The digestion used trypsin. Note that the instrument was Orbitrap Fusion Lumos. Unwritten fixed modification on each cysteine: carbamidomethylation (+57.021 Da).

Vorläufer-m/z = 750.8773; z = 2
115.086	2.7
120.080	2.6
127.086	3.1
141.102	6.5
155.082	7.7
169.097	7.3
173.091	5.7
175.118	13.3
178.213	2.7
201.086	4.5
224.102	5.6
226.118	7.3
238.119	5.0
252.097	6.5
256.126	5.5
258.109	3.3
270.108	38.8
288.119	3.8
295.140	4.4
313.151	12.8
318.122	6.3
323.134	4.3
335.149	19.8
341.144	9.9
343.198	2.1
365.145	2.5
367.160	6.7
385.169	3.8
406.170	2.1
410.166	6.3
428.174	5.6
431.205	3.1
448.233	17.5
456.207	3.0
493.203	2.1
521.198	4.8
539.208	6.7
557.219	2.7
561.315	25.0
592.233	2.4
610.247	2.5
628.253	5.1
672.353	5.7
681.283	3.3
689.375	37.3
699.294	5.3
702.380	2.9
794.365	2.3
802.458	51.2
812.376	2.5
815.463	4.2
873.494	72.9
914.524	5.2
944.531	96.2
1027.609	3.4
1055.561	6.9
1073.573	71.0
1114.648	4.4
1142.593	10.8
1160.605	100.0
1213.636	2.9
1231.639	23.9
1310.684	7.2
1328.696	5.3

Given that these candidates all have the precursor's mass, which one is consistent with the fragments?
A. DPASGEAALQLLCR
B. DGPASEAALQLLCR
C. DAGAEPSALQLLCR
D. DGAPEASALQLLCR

The answer is DGPASEAALQLLCR, option B. The matched b and y ions number 14 for A, 19 for B, 10 for C and 13 for D.

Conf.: very high
Annotated peaks: 175.118 [y1+ +R] | 335.149 [y2+ +C] | 448.233 [y3+ +L] | 561.315 [y4+ +L] | 689.375 [y5+ +Q] | 802.458 [y6+ +L] | 873.494 [y7+ +A] | 944.531 [y8+ +A] | 1073.573 [y9+ +E] | 1160.605 [y10+ +S] | 1231.639 [y11+ +A] | 1328.696 [y12+ +P] | 270.108 [b3+ +DGP] | 341.144 [b4+ +A] | 428.174 [b5+ +S] | 557.219 [b6+ +E] | 628.253 [b7+ +A] | 699.294 [b8+ +A] | 812.376 [b9+ +L] | 318.122 [y2-NH3+] | 431.205 [y3-NH3+] | 672.353 [y5-NH3+] | 1055.561 [y9-H2O+] | 1142.593 [y10-H2O+] | 1213.636 [y11-H2O+] | 1310.684 [y12-H2O+] | 252.097 [b3-H2O+] | 323.134 [b4-H2O+] | 410.166 [b5-H2O+] | 539.208 [b6-H2O+] | 610.247 [b7-H2O+] | 681.283 [b8-H2O+] | 794.365 [b9-H2O+] | 313.151 [a4+] | 127.086 [GP-CO internal] | 141.102 [PA-CO internal] | 155.082 [GP internal] | 169.097 [PA internal] | 173.091 [EA-CO internal] | 201.086 [EA internal] | 226.118 [GPA internal] | 238.119 [PAS-H2O internal] | 256.126 [PAS internal] | 288.119 [ASE internal] | 385.169 [PASE internal] | 456.207 [PASEA internal]